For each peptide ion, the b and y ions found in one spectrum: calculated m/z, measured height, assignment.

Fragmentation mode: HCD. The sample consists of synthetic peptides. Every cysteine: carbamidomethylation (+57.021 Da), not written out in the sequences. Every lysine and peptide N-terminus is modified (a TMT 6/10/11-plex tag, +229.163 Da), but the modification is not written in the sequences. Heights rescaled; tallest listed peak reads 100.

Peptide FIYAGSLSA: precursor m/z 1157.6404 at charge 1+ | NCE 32
1068.593 [15](b8)  981.561 [20](b7)
868.477 [55](b6)  781.445 [34](b5)
724.423 [55](b4)  668.325 [2](y7)
653.386 [85](b3)  490.323 [100](b2)
377.239 [92](b1)  177.087 [2](y2)

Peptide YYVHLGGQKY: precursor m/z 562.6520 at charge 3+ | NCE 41
1031.583 [2](y7)  905.508 [1](b5)
894.525 [15](y6)  792.424 [10](b4)
781.441 [41](y5)  724.419 [11](y4)
667.398 [4](y3)  655.365 [100](b3)
574.309 [1](b8^2)  556.297 [86](b2)
539.339 [13](y2)  481.768 [2](b6^2)
396.716 [9](b4^2)  393.234 [24](b1)
182.081 [1](y1)

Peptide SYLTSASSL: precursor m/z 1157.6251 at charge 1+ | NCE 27
1026.531 [47](b8)  939.498 [85](b7)
852.466 [100](b6)  841.430 [4](y8)
781.429 [66](b5)  694.397 [85](b4)
678.367 [3](y7)  593.350 [93](b3)
565.283 [2](y6)  480.266 [48](b2)
464.235 [2](y5)  317.202 [19](b1)

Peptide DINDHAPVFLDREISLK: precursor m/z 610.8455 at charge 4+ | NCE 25
895.447 [7](b6)  824.410 [3](b5)
808.982 [12](y12^2)  773.464 [100](y11^2)
733.878 [1](b11^2)  724.937 [4](y10^2)
687.351 [10](b4)  675.403 [8](y9^2)
601.869 [2](y8^2)  585.344 [3](y13^3)
576.392 [1](y3)  546.288 [2](b8^2)
539.657 [2](y12^3)  515.978 [14](y11^3)
487.813 [3](y6^2)  448.227 [63](b6^2)
412.709 [41](b5^2)  376.276 [2](y1)

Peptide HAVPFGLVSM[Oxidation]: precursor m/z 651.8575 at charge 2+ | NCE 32
1137.662 [3](b9)  1050.630 [26](b8)
951.561 [44](b7)  838.477 [36](b6)
781.456 [8](b5)  766.380 [7](y7)
634.387 [2](b4)  537.335 [100](b3)
525.819 [1](b8^2)  476.284 [12](b7^2)
438.266 [21](b2)  419.742 [42](b6^2)
391.232 [3](b5^2)  367.229 [7](b1)
352.154 [7](y3)  253.085 [58](y2)
166.053 [25](y1)

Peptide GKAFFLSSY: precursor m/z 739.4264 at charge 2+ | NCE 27
1209.740 [3](b7)  1122.708 [7](b6)
1009.624 [7](b5)  862.555 [6](b4)
715.487 [4](b3)  648.889 [69](b8^2)
644.450 [2](b2)  616.298 [2](y5)
605.373 [100](b7^2)  561.857 [100](b6^2)
505.315 [46](b5^2)  469.229 [2](y4)
431.781 [18](b4^2)  356.145 [5](y3)
287.192 [2](b1)  269.113 [8](y2)
182.081 [6](y1)

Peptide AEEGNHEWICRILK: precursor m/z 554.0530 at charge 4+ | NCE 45
996.458 [2](b7)  918.576 [2](y5)
867.416 [4](b6)  730.357 [100](b5)
673.894 [32](y8^2)  616.314 [56](b4)
609.373 [46](y7^2)  602.444 [27](y3)
591.773 [2](b8^2)  559.292 [43](b3)
516.333 [17](y6^2)  498.733 [21](b7^2)
489.360 [49](y2)  459.791 [11](y5^2)
434.212 [21](b6^2)  430.250 [50](b2)
379.776 [5](y4^2)  376.276 [63](y1)
301.207 [30](b1)

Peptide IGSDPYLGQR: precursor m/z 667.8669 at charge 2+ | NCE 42
992.480 [3](y9)  975.535 [1](b7)
862.451 [8](b6)  733.399 [100](y6)
699.387 [6](b5)  636.346 [2](y5)
602.335 [62](b4)  487.308 [8](b3)
473.283 [4](y4)  400.276 [7](b2)
360.199 [5](y3)  343.254 [13](b1)
303.178 [3](y2)  175.119 [24](y1)

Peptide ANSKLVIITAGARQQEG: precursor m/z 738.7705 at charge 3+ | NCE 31
1242.680 [7](y12)  1143.612 [25](y11)
957.552 [10](y16^2)  917.444 [35](y9)
900.531 [5](y15^2)  877.556 [5](b13^2)
857.015 [3](y14^2)  816.396 [18](y8)
799.506 [11](b12^2)  763.987 [12](b11^2)
745.359 [20](y7)  735.476 [16](b10^2)
699.958 [22](b9^2)  649.434 [50](b8^2)
592.892 [100](b7^2)  536.350 [93](b6^2)
486.816 [39](b5^2)  430.274 [19](b4^2)
415.250 [5](b2)  301.207 [10](b1)

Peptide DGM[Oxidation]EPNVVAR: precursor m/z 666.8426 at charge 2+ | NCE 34
1158.566 [6](b9)  1087.529 [7](b8)
988.488 [19](y9)  889.392 [15](b6)
784.431 [11](y7)  678.297 [40](b4)
655.389 [100](y6)  549.254 [7](b3)
444.293 [5](y4)  402.219 [11](b2)
345.197 [62](b1)  328.198 [13](y6^2)
246.156 [9](y2)  175.119 [73](y1)

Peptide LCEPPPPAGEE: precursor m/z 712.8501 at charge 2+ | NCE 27
1277.640 [2](b10)  1148.597 [10](b9)
1091.576 [16](b8)  923.486 [5](b6)
826.433 [19](b5)  793.373 [21](y8)
729.380 [64](b4)  696.320 [14](y7)
632.328 [100](b3)  599.267 [33](y6)
503.285 [12](b2)  502.214 [17](y5)
343.254 [6](b1)  334.124 [10](y3)
277.103 [5](y2)  148.060 [21](y1)